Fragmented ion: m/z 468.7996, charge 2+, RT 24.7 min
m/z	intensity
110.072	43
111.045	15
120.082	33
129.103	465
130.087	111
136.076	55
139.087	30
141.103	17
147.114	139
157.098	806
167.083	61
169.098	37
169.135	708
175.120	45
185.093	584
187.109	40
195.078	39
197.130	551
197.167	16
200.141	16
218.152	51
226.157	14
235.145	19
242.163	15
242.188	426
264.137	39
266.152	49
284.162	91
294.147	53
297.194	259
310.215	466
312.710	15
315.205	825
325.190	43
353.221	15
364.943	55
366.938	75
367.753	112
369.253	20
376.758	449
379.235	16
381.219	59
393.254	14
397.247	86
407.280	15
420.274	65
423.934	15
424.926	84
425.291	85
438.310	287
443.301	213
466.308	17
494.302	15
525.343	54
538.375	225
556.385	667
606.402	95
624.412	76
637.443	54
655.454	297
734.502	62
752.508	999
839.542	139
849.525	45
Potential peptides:
  PSPVLKPAK [99%]
Calculated mass: 935.5804 Da; Precursor error: +4.5 ppm; Matched intensity: 87%; Bond coverage: 8 of 8; Source protein: Zinc finger protein 324B (ZNF324B, Q6AW86); Order taken from the database: none
What each peak is:
110.072	43	?
111.045	15	?
120.082	33	?
129.103	465	y1-H2O
130.087	111	y1-NH3
136.076	55	?
139.087	30	?
141.103	17	PA-CO internal
147.114	139	y1
157.098	806	a2
167.083	61	b2-H2O
169.098	37	PA internal
169.135	708	PV-CO internal
175.120	45	?
185.093	584	b2
187.109	40	?
195.078	39	?
197.130	551	PV internal
197.167	16	?
200.141	16	y2-H2O
218.152	51	y2
226.157	14	KP internal
235.145	19	?
242.163	15	?
242.188	426	LK internal
264.137	39	b3-H2O
266.152	49	SPV-H2O internal
284.162	91	SPV internal
294.147	53	?
297.194	259	y3-H2O
310.215	466	PVL internal
312.710	15	?
315.205	825	y3
325.190	43	?
353.221	15	a4
364.943	55	?
366.938	75	?
367.753	112	?
369.253	20	?
376.758	449	y7^2+
379.235	16	?
381.219	59	b4
393.254	14	?
397.247	86	SPVL internal
407.280	15	?
420.274	65	y8^2+
423.934	15	?
424.926	84	?
425.291	85	y4-H2O
438.310	287	PVLK internal
443.301	213	y4
466.308	17	a5
494.302	15	b5
525.343	54	?
538.375	225	?
556.385	667	y5
606.402	95	PVLKPA internal
624.412	76	?
637.443	54	?
655.454	297	y6
734.502	62	?
752.508	999	y7
839.542	139	y8
849.525	45	?

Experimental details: Sample species: Homo sapiens. Digestion: trypsin. Method used for fragmentation: HCD.